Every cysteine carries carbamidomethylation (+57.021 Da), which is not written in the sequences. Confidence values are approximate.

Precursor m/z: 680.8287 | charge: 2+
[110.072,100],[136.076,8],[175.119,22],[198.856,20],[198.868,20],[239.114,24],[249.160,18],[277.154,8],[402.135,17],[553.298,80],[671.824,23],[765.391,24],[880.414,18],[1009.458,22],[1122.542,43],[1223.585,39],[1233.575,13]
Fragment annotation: 110.072 = H immonium, 1122.542 = y9+, 1223.585 = y10+, 239.114 = b2+, 765.391 = y6+, 671.824 = parent-H2O++, 1009.458 = y8+, 175.119 = y1+, 880.414 = y7+, 249.160 = internal LY-CO, 277.154 = internal LY, 136.076 = Y immonium
ID: HTIEDEALYNR
Assignment confidence: secure, 99%
Modified residues: none
Calculated monoisotopic mass: 1359.6419 Da
Error: +0.7 ppm
Share of listed intensity explained: 70%
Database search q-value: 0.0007
From protein: Adenosine deaminase (Ada, Q920P6)
Position in protein: 241-251
Measured neutral mass: 1359.643 Da
Stretches of unproven order: E6-N10

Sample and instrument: Organism(s): Rattus norvegicus. Enzymatic digestion was performed using trypsin.